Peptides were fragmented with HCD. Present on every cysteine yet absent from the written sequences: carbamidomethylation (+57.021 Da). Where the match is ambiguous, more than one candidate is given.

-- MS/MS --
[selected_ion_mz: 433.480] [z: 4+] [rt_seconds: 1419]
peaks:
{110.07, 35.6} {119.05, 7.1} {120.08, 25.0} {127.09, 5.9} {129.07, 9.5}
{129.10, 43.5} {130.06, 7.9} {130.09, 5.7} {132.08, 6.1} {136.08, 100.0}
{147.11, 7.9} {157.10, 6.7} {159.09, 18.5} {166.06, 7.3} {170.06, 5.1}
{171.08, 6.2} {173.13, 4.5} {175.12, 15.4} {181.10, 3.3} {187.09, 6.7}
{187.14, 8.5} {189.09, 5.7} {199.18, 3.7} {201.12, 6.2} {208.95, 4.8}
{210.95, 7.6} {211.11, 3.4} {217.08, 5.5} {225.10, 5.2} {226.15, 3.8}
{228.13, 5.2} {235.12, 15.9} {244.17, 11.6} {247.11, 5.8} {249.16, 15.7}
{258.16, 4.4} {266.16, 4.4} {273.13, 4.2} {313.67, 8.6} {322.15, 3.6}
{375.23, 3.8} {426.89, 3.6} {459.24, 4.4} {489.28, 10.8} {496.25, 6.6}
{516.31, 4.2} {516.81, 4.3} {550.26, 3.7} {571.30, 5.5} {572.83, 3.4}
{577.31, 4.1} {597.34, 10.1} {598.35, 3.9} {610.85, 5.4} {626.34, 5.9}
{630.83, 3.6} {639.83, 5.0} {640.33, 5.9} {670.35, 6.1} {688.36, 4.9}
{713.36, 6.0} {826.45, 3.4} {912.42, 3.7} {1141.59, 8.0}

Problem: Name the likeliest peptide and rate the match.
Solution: AGVQPHSLDLSHNSLR
Confidence: almost certain, 99%

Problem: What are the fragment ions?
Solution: 110.07 = immonium H, 129.07 = b(2), 175.12 = y(1), 228.13 = b(3), 313.67 = y(5)^2, 375.23 = y(3), 426.89 = y(11)^3, 459.24 = y(12)^3, 489.28 = y(4), 550.26 = PHSLD internal, 571.30 = y(10)^2, 626.34 = y(5), 630.83 = y(11)-H2O^2, 639.83 = y(11)^2, 640.33 = y(11)^2 iso1, 688.36 = y(12)^2, 713.36 = y(6), 826.45 = y(7), 1141.59 = y(10)

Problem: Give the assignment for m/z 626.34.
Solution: The identity of the m/z 626.34 peak is y(5): the last 5 residues (HNSLR), charge 1+.

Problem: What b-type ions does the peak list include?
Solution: b2 and b3.

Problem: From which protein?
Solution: Monocyte differentiation antigen CD14 (CD14, P08571), residues 247 to 262.